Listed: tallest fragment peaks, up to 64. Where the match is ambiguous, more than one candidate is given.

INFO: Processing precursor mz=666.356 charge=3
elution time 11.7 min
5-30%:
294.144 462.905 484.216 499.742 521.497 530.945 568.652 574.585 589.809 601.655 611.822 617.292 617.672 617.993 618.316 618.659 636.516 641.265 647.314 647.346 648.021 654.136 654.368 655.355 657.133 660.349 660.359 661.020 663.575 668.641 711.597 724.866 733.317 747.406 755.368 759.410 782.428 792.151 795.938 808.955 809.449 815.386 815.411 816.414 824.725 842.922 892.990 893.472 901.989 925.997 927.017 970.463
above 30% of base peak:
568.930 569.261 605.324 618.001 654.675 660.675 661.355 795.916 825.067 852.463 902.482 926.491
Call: GHWVKKGEQQNRAALFQ [very high]
Mods: none; Chemical formula: C89H137N29O24; Calculated mass: 1996.0391 Da; Cleavages seen: 8 of 16; Species: Mus musculus
Annotation:
  294.144 y(2)
  589.809 b(10)(2+)
  647.346 y(16)(3+)
  660.349 precursor-H2O(3+)
  660.675 precursor-NH3(3+)
  759.410 y(13)(2+)
  795.916 b(14)(2+)
  808.955 y(14)(2+)
  852.463 b(15)(2+)
  892.990 y(15)-H2O(2+)
  893.472 y(15)-NH3(2+)
  901.989 y(15)(2+)
  925.997 b(16)(2+)

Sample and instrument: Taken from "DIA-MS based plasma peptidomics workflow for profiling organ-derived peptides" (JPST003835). Taxonomy: Mus musculus. Recorded for this sample: material: liver; extract: endogenous peptide extract. Proteolytic digestion was not part of the sample preparation. The experiment used timsTOF HT as its mass spectrometer.